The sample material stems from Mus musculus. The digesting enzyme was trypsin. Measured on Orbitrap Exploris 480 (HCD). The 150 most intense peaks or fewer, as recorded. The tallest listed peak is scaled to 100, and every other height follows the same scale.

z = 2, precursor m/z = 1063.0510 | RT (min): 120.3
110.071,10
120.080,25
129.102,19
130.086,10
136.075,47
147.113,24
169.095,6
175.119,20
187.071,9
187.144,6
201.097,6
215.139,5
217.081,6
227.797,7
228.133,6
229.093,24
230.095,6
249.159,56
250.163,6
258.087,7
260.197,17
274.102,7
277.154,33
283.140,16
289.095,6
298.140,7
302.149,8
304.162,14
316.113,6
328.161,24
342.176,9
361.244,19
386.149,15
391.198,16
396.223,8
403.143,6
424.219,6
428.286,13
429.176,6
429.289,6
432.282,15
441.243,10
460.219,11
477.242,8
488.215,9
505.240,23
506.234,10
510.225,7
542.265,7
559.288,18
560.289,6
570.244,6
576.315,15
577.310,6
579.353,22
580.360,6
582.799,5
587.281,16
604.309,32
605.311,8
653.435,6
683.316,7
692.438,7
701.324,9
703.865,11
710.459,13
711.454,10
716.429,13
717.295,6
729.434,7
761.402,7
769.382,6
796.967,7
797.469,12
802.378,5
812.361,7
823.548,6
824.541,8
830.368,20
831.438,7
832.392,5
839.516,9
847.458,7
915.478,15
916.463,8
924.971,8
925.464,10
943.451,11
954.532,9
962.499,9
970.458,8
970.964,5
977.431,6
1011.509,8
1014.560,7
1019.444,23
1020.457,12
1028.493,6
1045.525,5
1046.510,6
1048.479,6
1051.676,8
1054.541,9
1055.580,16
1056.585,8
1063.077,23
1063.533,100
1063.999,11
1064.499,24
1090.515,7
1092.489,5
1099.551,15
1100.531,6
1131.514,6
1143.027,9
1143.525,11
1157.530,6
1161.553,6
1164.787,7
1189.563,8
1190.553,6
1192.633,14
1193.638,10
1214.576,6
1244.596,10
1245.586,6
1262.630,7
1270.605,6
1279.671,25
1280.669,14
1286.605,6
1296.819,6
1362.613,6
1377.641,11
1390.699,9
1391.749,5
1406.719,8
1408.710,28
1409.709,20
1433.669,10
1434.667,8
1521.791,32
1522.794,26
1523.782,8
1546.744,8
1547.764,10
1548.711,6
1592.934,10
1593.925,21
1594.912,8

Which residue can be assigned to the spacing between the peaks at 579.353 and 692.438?
Difference 113.085, in line with leucine or isoleucine (L/I) (residue mass 113.084).

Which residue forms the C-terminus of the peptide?
Lysine (K)

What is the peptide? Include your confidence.
YLNNVIESHTDFIFATIK (confidence 99%)

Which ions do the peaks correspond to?
y1	147.113
y2	260.197
y3	361.244
y4	432.282
y5	579.353
y6	692.438
y8	954.532
y9	1055.580
y10	1192.633
y11	1279.671
y12	1408.710
y13	1521.791
y13++	761.402
y16++	924.971
b2	277.154
b3	391.198
b4	505.240
b5	604.309
b11	1286.605
b12	1433.669
b13	1546.744
y1-H2O	129.102
y1-NH3	130.086
y11-NH3	1262.630
y12-H2O	1390.699
y16-NH3++	916.463
b4-NH3	488.215
b5-NH3	587.281
a2	249.159
a4	477.242
a5	576.315
precursor-NH3++	1054.541
int TI-CO	187.144
int NN-CO	201.097
int TI	215.139
int ES	217.081
int LN	228.133
int NN	229.093
int NNV	328.161
int LNN	342.176
int LNNV	441.243
Imm-H	110.071
Imm-F	120.080
Imm-Y	136.075
int NN M+1	230.095
a2 M+1	250.163
y5 M+1	580.360
b5 M+1	605.311
y9 M+1	1056.585
y10 M+1	1193.638
y11 M+1	1280.669
y12 M+1	1409.709
b12 M+1	1434.667
y13 M+1	1522.794

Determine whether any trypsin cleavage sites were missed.
Missed sites: 0.

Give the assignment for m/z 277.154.
At m/z 277.154: b2, corresponding to the first 2 residues (YL), charge 1+.

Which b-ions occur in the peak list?
b2, b3, b4, b5, b11, b12 and b13.

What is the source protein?
Isoleucine--tRNA ligase, cytoplasmic (Iars1, Q8BU30), residues 1021 to 1038.